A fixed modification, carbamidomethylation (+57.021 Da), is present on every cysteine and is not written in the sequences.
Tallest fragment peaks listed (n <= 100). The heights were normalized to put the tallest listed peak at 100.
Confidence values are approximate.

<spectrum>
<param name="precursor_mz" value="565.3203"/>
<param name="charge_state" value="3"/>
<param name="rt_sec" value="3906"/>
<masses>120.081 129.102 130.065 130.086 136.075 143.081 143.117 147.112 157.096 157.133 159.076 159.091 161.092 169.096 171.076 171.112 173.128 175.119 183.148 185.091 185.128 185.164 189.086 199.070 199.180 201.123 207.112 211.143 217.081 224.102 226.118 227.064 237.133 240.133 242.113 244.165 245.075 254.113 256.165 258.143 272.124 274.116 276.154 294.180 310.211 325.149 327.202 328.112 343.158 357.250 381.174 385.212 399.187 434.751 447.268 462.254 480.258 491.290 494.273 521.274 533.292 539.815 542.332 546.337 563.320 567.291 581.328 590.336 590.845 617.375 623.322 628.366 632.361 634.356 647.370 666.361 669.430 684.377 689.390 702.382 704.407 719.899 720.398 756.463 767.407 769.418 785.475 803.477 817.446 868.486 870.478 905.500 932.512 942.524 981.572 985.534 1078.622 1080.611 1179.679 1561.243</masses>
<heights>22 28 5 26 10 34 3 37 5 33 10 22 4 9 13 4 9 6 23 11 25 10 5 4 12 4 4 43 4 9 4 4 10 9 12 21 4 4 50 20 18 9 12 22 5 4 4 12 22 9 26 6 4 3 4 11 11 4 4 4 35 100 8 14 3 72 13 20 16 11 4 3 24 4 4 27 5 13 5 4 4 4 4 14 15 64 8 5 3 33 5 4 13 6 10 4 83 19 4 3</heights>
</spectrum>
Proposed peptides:
1) AALASTTPLVHVASVEK (almost certain)
Modifications: none
Chemical formula: C75H128N20O24
Calculated monoisotopic mass: 1692.9410 Da
Bonds covered: 13 of 16
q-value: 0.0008
Termini: one end was not made by the enzyme
Peak annotations: 129.102 (y_1-H2O) | 130.086 (y_1-NH3) | 143.081 (b_2) | 143.117 (VA-CO internal) | 147.112 (y_1) | 157.133 (AL-CO internal) | 159.076 (AS internal) | 161.092 (ST-CO internal) | 171.076 (ST-H2O internal) | 171.112 (VA internal) | 183.148 (PL-CO internal) | 185.128 (AL internal) | 189.086 (ST internal) | 211.143 (PL internal) | 237.133 (VH internal) | 256.165 (b_3) | 258.143 (y_2-H2O) | 276.154 (y_2) | 310.211 (PLV internal) | 327.202 (b_4) | 385.212 (y_7 2+) | 434.751 (y_8 2+) | 447.268 (PLVH internal) | 462.254 (y_4) | 491.290 (y_9 2+) | 533.292 (y_5) | 539.815 (y_10 2+) | 546.337 (PLVHV internal) | 581.328 (b_12 2+) | 590.336 (y_11 2+) | 617.375 (PLVHVA internal) | 632.361 (y_6) | 684.377 (y_13 2+) | 719.899 (y_14 2+) | 720.398 (y_14 2+ isotope) | 769.418 (y_7) | 868.486 (y_8) | 981.572 (y_9) | 1078.622 (y_10) | 1179.679 (y_11)

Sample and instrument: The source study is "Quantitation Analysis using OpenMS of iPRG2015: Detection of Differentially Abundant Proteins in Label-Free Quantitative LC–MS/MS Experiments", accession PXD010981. The sample was taken from Saccharomyces cerevisiae. Conditions of this sample: strain: S288c (ATCC 204508); material: tryptic digest of whole cells with spiked-in protein digests; spike-in mixture: sample 1. Digested with trypsin. Fragmentation: HCD; instrument: Q Exactive.